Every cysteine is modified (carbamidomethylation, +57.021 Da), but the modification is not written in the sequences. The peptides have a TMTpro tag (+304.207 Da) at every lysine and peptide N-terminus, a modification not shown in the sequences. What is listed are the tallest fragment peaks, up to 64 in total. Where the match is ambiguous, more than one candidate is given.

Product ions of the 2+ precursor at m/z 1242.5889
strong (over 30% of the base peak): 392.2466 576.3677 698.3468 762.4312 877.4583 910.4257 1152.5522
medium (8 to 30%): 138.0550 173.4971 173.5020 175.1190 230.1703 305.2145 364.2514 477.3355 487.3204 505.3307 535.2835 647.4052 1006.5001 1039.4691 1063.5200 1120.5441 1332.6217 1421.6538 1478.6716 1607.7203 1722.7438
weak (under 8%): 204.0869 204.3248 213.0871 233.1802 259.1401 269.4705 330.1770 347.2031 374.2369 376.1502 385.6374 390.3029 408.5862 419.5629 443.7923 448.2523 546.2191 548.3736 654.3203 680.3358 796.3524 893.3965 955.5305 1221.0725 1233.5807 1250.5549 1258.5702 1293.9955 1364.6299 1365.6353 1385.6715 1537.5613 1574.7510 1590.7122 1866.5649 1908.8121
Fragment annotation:
y1 +R 175.1190
y3 +AT 347.2031
y4 +T 448.2523
y5 +S 535.2835
y6 +Y 698.3468
y8 +PD 910.4257
y9 +E 1039.4691
y10 +L 1152.5522
y12 +PD 1364.6299
y13 +G 1421.6538
y14 +G 1478.6716
y15 +E 1607.7203
y16 +D 1722.7438
y18 +AD 1908.8121
b1 +S 392.2466
b2 +L 505.3307
b3 +A 576.3677
b4 +A 647.4052
b5 +D 762.4312
b6 +D 877.4583
b7 +E 1006.5001
b8 +G 1063.5200
b9 +G 1120.5441
b11 +PD 1332.6217
b13 +LE 1574.7510
y2-NH3 259.1401
y3-NH3 330.1770
y6-H2O 680.3358
y7-NH3 796.3524
y8-NH3 893.3965
y11-NH3 1250.5549
b2-H2O 487.3204
a1 364.2514
a2 477.3355
a3 548.3736
p-H2O^2 1233.5807
internal PD 213.0871
internal PDY 376.1502
tag ion 305.2145
y12+i 1365.6353
Putative peptide: SLAADDEGGPDLEPDYSTATR (confident, 99%)
Mods: only the fixed ones | Theoretical neutral mass: 2483.1624 Da | Precursor mass error: +0.3 ppm | Intensity explained: 82% | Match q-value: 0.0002 | Precursor neutral mass: 2483.163 Da | Residues the ladder does not order: P10-D11, P14-D15, A19-T20

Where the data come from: The sample is from Rattus norvegicus. Conditions of this sample: material: whole brain. Digest: trypsin. MS/MS on Orbitrap Fusion, fragmentation by HCD.